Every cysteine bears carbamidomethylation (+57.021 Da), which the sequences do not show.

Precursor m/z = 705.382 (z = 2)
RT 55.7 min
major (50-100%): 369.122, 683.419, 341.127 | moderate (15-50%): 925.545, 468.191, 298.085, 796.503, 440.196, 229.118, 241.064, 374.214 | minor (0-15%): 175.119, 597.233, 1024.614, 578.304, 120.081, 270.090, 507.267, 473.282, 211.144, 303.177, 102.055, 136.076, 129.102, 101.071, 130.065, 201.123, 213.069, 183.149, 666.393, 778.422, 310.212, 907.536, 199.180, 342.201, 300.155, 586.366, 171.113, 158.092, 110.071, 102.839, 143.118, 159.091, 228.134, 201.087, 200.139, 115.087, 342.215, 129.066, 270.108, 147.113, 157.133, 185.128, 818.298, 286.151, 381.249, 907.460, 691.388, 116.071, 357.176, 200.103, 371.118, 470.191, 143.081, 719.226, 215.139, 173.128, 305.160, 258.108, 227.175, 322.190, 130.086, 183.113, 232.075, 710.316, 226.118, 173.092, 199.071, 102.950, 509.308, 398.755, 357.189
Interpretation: CPGAVELPLVAQR
Probability: 99%
Not ruled out: none found
Chemical formula: C61H104N18O18S; Monoisotopic mass: 1408.7497 Da; Share of listed intensity explained: 38%; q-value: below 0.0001; Taxon: Aliivibrio salmonicida; Residues whose order the peaks leave open: C1-A4
Annotated peaks: 101.071: Imm-Q, 102.055: Imm-E, 158.092: y1-NH3, 175.119: y1, 226.118: int PGA, 228.134: int GAV, 286.151: y2-NH3, 300.155: int AVE, 303.177: y2, 310.212: int PLV, 342.201: int VEL, 342.215: y6++, 357.176: int GAVE, 357.189: y3-NH3, 374.214: y3, 381.249: int PLVA, 398.755: y7++, 473.282: y4, 509.308: int PLVAQ, 586.366: y5, 666.393: y6-NH3, 683.419: y6, 796.503: y7, 907.536: y8-H2O, 925.545: y8, 1024.614: y9

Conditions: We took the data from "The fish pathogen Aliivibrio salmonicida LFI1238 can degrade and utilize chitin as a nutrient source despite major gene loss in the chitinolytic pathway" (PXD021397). This one is from Aliivibrio salmonicida LFI1238. The sample: strain: LFI1238; medium: minimal medium with 1% beta-chitin as sole carbon source; time: mid-exponential phase. The digesting enzyme was trypsin. The fragmentation method was HCD, and the measurements were made on Q Exactive.